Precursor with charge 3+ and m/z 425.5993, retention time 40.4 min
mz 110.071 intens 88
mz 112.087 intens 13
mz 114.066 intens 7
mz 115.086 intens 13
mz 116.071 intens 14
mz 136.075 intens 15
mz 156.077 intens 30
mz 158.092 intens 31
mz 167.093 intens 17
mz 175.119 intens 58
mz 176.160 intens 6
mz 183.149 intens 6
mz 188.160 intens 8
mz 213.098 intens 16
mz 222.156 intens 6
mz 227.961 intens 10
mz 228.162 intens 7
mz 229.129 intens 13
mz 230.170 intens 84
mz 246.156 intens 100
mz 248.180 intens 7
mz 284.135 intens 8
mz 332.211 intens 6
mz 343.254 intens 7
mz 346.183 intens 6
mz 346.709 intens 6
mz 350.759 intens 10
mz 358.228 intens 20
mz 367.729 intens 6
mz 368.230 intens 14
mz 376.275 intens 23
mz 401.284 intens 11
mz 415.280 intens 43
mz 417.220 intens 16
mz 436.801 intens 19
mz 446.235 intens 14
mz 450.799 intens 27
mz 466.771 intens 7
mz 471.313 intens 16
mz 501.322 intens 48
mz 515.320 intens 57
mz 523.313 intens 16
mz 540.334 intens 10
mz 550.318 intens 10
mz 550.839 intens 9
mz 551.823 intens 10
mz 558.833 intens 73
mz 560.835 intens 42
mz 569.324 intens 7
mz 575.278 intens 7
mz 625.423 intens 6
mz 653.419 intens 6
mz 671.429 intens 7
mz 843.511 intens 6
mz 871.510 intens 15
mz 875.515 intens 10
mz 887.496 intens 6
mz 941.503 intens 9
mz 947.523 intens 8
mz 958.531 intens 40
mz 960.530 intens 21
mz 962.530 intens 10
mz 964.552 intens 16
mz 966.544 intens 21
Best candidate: (tmt)-LK(tmt)EAEAR (prob. 99%)
Modifications: a TMT 6/10/11-plex tag on the N-terminus and a TMT 6/10/11-plex tag on K2 | Chemical formula: C50[13C]8H101N13[15N]2O16 | Calculated mass: 1273.7760 Da | Precursor error: +0.1 ppm | Matched intensity: 38% | Backbone bonds with an ion: 6 of 6 | Measured neutral mass: 1273.776 Da | Order taken from the database: none
Matched peaks:
mz 110.071 intens 88 <n/a>
mz 112.087 intens 13 <immonium R-NH3>
mz 114.066 intens 7 <n/a>
mz 115.086 intens 13 <n/a>
mz 116.071 intens 14 <n/a>
mz 136.075 intens 15 <n/a>
mz 156.077 intens 30 <n/a>
mz 158.092 intens 31 <y1-NH3>
mz 167.093 intens 17 <n/a>
mz 175.119 intens 58 <y1>
mz 176.160 intens 6 <n/a>
mz 183.149 intens 6 <n/a>
mz 188.160 intens 8 <n/a>
mz 213.098 intens 16 <n/a>
mz 222.156 intens 6 <n/a>
mz 227.961 intens 10 <n/a>
mz 228.162 intens 7 <n/a>
mz 229.129 intens 13 <y2-NH3>
mz 230.170 intens 84 <tag ion>
mz 246.156 intens 100 <y2>
mz 248.180 intens 7 <n/a>
mz 284.135 intens 8 <n/a>
mz 332.211 intens 6 <n/a>
mz 343.254 intens 7 <b1>
mz 346.183 intens 6 <n/a>
mz 346.709 intens 6 <n/a>
mz 350.759 intens 10 <b2++>
mz 358.228 intens 20 <n/a>
mz 367.729 intens 6 <n/a>
mz 368.230 intens 14 <n/a>
mz 376.275 intens 23 <n/a>
mz 401.284 intens 11 <n/a>
mz 415.280 intens 43 <b3++>
mz 417.220 intens 16 <n/a>
mz 436.801 intens 19 <n/a>
mz 446.235 intens 14 <y4>
mz 450.799 intens 27 <b4++>
mz 466.771 intens 7 <y6++>
mz 471.313 intens 16 <n/a>
mz 501.322 intens 48 <n/a>
mz 515.320 intens 57 <b5++>
mz 523.313 intens 16 <n/a>
mz 540.334 intens 10 <n/a>
mz 550.318 intens 10 <n/a>
mz 550.839 intens 9 <b6++>
mz 551.823 intens 10 <n/a>
mz 558.833 intens 73 <n/a>
mz 560.835 intens 42 <n/a>
mz 569.324 intens 7 <n/a>
mz 575.278 intens 7 <y5>
mz 625.423 intens 6 <n/a>
mz 653.419 intens 6 <n/a>
mz 671.429 intens 7 <n/a>
mz 843.511 intens 6 <n/a>
mz 871.510 intens 15 <n/a>
mz 875.515 intens 10 <n/a>
mz 887.496 intens 6 <n/a>
mz 941.503 intens 9 <n/a>
mz 947.523 intens 8 <n/a>
mz 958.531 intens 40 <n/a>
mz 960.530 intens 21 <n/a>
mz 962.530 intens 10 <n/a>
mz 964.552 intens 16 <n/a>
mz 966.544 intens 21 <n/a>

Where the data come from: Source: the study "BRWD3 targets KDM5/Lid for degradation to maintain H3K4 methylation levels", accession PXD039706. The sample under study is from Drosophila melanogaster. Conditions of this sample: material: embryos; time: 18-24 h after egg laying; extract: anti-HA immunoprecipitation; mixed conditions: BRWD3-HA IP and Oregon-R control IP, 3 replicates each. Proteolysis: trypsin. Mass spectrometer Orbitrap Fusion, fragmentation HCD.